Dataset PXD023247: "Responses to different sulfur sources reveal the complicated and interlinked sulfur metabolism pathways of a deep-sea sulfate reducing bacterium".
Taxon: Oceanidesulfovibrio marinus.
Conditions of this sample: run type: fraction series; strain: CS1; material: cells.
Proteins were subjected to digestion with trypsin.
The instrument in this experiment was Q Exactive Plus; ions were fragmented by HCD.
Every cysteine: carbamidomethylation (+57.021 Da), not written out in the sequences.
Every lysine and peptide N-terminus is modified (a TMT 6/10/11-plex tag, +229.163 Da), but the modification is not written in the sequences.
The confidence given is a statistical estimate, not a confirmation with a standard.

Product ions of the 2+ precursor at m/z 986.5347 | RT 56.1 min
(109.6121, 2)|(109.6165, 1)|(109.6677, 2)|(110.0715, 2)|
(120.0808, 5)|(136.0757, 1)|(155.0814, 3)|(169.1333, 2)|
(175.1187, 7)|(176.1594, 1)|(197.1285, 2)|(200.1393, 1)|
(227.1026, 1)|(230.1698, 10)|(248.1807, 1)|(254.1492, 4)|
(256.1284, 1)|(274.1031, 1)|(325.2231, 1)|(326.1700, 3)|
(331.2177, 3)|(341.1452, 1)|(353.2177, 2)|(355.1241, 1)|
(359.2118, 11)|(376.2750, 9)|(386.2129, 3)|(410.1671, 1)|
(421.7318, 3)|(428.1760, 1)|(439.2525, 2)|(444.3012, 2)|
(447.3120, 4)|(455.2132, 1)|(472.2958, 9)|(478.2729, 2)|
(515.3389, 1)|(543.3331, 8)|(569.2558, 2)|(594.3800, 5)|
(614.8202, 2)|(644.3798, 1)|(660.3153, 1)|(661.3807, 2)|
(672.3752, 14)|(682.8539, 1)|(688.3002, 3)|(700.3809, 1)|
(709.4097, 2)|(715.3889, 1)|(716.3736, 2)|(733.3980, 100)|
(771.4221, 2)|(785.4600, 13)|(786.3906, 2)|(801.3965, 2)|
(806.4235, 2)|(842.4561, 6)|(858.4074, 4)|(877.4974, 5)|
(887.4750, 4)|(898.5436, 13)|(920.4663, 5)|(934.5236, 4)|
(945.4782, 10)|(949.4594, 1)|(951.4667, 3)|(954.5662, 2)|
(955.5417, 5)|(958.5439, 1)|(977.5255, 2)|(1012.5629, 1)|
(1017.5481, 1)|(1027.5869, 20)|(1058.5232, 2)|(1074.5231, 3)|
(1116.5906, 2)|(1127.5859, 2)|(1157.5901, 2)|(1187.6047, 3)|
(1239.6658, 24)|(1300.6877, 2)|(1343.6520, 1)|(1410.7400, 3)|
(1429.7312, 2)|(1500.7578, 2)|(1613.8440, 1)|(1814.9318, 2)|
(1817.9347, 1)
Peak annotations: y1 +R (175.1187), y7 (733.3980), y9 +PD (945.4782), y10 +E (1074.5231), y11 +L (1187.6047), y12 +L (1300.6877), y13 +E (1429.7312), y14 +A (1500.7578), y15 +L (1613.8440), b1 +E (359.2118), b2 +L (472.2958), b3 +A (543.3331), b4 +E (672.3752), b5 +L (785.4600), b6 +L (898.5436), b7 +E (1027.5869), b9 +PD (1239.6658), y7-H2O (715.3889), y7-NH3 (716.3736), a1 (331.2177), a2 (444.3012), a3 (515.3389), a4 (644.3798), precursor-H2O²⁺ (977.5255), internal PG (155.0814), internal EP (227.1026), internal LEPD (455.2132), F immonium (120.0808), whole tag (230.1698)
Putative peptide: ELAELLEPDPGSGLFR
Assignment confidence: very strong
Mods: only the fixed ones | Error: +1.6 ppm | Intensity explained: 66% | Backbone bonds with an ion: 9 of 15 | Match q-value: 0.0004 | Neutral mass: 1971.055 Da